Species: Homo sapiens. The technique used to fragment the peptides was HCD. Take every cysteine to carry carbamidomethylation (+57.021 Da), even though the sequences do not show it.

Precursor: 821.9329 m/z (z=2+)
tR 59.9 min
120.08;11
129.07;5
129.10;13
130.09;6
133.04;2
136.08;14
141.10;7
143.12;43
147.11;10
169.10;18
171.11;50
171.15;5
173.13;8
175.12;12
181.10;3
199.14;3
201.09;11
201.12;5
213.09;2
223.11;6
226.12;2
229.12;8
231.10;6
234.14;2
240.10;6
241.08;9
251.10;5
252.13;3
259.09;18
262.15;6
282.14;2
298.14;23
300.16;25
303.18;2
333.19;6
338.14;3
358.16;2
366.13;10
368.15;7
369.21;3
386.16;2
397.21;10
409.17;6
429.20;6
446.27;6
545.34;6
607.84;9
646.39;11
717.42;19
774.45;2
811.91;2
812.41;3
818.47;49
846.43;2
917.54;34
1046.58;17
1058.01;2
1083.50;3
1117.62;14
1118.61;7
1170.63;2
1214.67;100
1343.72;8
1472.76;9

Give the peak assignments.
| m/z | ion |
|---|---|
| 175.12 | y1 +R |
| 262.15 | y2 +S |
| 333.19 | y3 +A |
| 446.27 | y4 +L |
| 545.34 | y5 +V |
| 646.39 | y6 +T |
| 717.42 | y7 +A |
| 818.47 | y8 +T |
| 917.54 | y9 +V |
| 1046.58 | y10 +E |
| 1117.62 | y11 +A |
| 1214.67 | y12 +P |
| 607.84 | y12++ |
| 1343.72 | y13 +E |
| 1472.76 | y14 +E |
| 171.11 | b2 +AV |
| 300.16 | b3 +E |
| 429.20 | b4 +E |
| 282.14 | b3-H2O |
| 143.12 | a2 |
| 141.10 | internal-PA-CO |
| 169.10 | internal-PA |
| 173.13 | internal-VT-CO |
| 201.09 | internal-AE |
| 201.12 | internal-VT |
| 229.12 | internal-VE |
| 231.10 | internal-EE-CO |
| 241.08 | internal-EE-H2O |
| 259.09 | internal-EE |
| 298.14 | internal-EPA |
| 358.16 | internal-VEE |
| 397.21 | internal-PAEV |

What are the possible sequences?
AVEEPAEVTATVLASR - 99%

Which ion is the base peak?
m/z 1214.67: y12, the last 12 residues (PAEVTATVLASR), charge 1+.

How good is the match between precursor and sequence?
The calculated value is m/z 821.9360, and the resulting error is -3.7 ppm.

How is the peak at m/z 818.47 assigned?
The signal at m/z 818.47 corresponds to y8, namely the last 8 residues (TATVLASR), charge 1+.